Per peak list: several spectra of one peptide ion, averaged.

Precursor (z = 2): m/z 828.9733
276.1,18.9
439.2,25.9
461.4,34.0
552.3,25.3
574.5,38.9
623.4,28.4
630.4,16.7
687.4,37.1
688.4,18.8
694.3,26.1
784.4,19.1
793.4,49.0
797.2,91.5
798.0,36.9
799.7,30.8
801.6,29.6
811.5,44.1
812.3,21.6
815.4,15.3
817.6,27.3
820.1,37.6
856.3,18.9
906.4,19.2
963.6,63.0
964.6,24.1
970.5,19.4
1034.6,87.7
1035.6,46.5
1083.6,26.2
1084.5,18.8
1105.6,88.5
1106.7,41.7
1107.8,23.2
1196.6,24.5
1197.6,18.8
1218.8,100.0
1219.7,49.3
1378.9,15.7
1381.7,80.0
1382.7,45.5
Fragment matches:
* 461.4 = y5
* 574.5 = y6
* 687.4 = y7
* 963.6 = y9
* 1034.6 = y10
* 1105.6 = y11
* 1218.8 = y12
* 1381.7 = y13
* 276.1 = b2
* 439.2 = b3
* 552.3 = b4
* 623.4 = b5
* 694.3 = b6
* 970.5 = b8
* 1083.6 = b9
* 1196.6 = b10
* 1378.9 = b12-H2O
* 820.1 = p-H2O(2+)
* 688.4 = y7 iso1
* 964.6 = y9 iso1
* 1035.6 = y10 iso1
* 1084.5 = b9 iso1
* 1106.7 = y11 iso1
* 1197.6 = b10 iso1
* 1219.7 = y12 iso1
* 1382.7 = y13 iso1
ID: M[Oxidation]KYLAAYLLLTVGGK (confidence 0.99)
PTMs: oxidation on M1
Chemical formula: C78H129N17O20S
Matched intensity: 70%

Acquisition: Derived from Schizosaccharomyces pombe. The peptide ions were fragmented by CID. Fragments were measured at unit resolution, so match them within 0.5 m/z.